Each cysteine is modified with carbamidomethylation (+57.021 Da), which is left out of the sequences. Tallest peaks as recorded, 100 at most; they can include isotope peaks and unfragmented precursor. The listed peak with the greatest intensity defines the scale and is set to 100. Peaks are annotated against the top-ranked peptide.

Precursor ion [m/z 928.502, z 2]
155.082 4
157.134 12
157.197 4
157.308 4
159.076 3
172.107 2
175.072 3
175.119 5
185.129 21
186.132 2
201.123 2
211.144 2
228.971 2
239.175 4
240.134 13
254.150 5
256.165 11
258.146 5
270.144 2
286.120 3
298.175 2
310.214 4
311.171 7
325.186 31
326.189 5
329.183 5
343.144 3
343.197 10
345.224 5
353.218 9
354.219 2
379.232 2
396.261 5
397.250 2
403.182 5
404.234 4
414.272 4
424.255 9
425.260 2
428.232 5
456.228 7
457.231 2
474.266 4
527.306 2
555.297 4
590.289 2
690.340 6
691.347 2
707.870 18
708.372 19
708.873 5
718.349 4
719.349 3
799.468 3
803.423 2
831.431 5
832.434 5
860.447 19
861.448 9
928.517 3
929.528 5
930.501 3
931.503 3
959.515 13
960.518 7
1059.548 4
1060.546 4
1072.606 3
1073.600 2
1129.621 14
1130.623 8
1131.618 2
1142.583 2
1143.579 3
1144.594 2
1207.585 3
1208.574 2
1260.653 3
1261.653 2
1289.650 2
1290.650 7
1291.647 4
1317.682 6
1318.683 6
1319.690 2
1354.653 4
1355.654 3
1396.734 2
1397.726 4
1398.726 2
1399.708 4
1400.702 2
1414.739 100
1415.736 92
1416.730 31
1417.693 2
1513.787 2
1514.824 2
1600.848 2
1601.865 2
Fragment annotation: 175.119 is y1 +R, 345.224 is y3 +GI, 474.266 is y4 +E, 690.340 is y6 +SE, 803.423 is y7 +L, 860.447 is y8 +G, 959.515 is y9 +V, 1072.606 is y10 +L, 1129.621 is y11 +G, 1260.653 is y12 +M, 1317.682 is y13 +G, 1414.739 is y14 +P, 707.870 is y14++, 1513.787 is y15 +V, 1600.848 is y16 +S, 185.129 is b2 +AL, 256.165 is b3 +A, 343.197 is b4 +S, 1396.734 is y14-H2O, 325.186 is b4-H2O, 424.255 is b5-H2O, 157.134 is a2, 155.082 is int(PG), 159.076 is int(AS), 201.123 is int(LS), 240.134 is int(ASV-H2O), 254.150 is int(VPG), 258.146 is int(ASV), 286.120 is int(PGM), 343.144 is int(PGMG), 456.228 is int(PGMGL), 555.297 is int(PGMGLV), 186.132 is b2 isotope, 326.189 is b4-H2O isotope, 425.260 is b5-H2O isotope, 457.231 is int(PGMGL) isotope, 691.347 is y6 isotope, 708.372 is y14++ isotope, 708.873 is y14++ 2nd isotope, 861.448 is y8 isotope, 960.518 is y9 isotope, 1073.600 is y10 isotope, 1130.623 is y11 isotope, 1131.618 is y11 2nd isotope, 1261.653 is y12 isotope, 1318.683 is y13 isotope, 1319.690 is y13 2nd isotope, 1415.736 is y14 isotope, 1416.730 is y14 2nd isotope
First choice: ALASVPGMGLVGLSEEGIR
Match confidence: near certain, 99%
Alternative assignments: none
Bonds covered: 15 of 18 | Observed mass: 1854.989 Da | Stretches of unproven order: A1-L2, S14-E15, G17-I18
Apparently also in the isolation window: SSIDVFM(ox)EVIQADAGTR (2+, m/z 927.95): 175.072 is b2, 403.182 is b4, 590.289 is y6, 718.349 is y7, 831.431 is y8, 930.501 is y9, 1059.548 is y10

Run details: The digest was prepared with trypsin. Note that the data were acquired on Orbitrap Exploris 480 with HCD fragmentation.